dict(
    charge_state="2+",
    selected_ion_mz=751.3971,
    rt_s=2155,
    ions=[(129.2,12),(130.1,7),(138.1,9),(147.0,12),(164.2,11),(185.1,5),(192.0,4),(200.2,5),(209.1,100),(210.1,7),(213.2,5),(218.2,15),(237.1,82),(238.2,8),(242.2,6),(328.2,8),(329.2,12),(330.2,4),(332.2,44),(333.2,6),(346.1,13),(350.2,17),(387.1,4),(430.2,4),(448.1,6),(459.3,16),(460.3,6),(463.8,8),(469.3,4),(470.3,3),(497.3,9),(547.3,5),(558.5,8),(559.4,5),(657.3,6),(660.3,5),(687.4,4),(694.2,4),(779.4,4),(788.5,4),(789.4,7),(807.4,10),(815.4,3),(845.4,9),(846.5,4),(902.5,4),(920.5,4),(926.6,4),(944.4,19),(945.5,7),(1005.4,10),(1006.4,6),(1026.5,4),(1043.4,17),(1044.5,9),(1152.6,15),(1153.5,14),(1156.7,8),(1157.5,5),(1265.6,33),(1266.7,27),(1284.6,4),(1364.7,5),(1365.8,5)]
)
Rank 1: HVLFC[Carbamidomethyl]GTEVIQAK
Match confidence: very strong, 99%
Not ruled out: -
PTMs: carbamidomethylation on C5
Formula: C67H108N18O19S
Theoretical neutral mass: 1500.7759 Da
Precursor mass error: +2.5 ppm
Bond coverage: 12 of 12
Observed mass: 1500.780 Da
Stretches of unproven order: none
Peak annotations: 209.1 -> a2 | 237.1 -> b2 | 332.2 -> b3-H2O | 1265.6 -> y11 | 1266.7 -> y11 iso1 | 944.4 -> b8 | 350.2 -> b3 | 1043.4 -> b9 | 459.3 -> y4 | 1152.6 -> y10 | 218.2 -> y2 | 346.1 -> y3 | 129.2 -> y1-H2O | 329.2 -> y3-NH3 | 147.0 -> y1 | 1005.4 -> y9 | 845.4 -> y8 | 1044.5 -> b9 iso1 | 497.3 -> b4 | 1156.7 -> b10 | 328.2 -> y3-H2O | 945.5 -> b8 iso1 | 1006.4 -> y9 iso1 | 657.3 -> b5 | 460.3 -> y4 iso1 | 200.2 -> y2-H2O | 1157.5 -> b10 iso1 | 1365.8 -> y12 iso1 | 1364.7 -> y12 | 788.5 -> y7 | 846.5 -> y8 iso1 | 687.4 -> y6 | 469.3 -> a4 | 1026.5 -> b9-NH3 | 1284.6 -> b11 | 815.4 -> b7

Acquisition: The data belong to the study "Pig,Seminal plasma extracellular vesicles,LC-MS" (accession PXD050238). The sample originates from Sus scrofa domesticus. Proteomics of seminal plasma extracellular vesicles from boars with extremely high or low sperm motility, to find protein biomarkers related to sperm motility. Twelve boars were studied, six per motility group. Conditions of this sample: strain: Yorkshire; material: seminal plasma extracellular vesicles; extract: ultracentrifugation-isolated vesicles, urea lysis, FASP trypsin digest. The protein sample was treated with trypsin for digestion. Fragment spectra were generated by HCD and measured on Orbitrap Fusion. Fragment masses are of low resolution, good to about 0.5 m/z.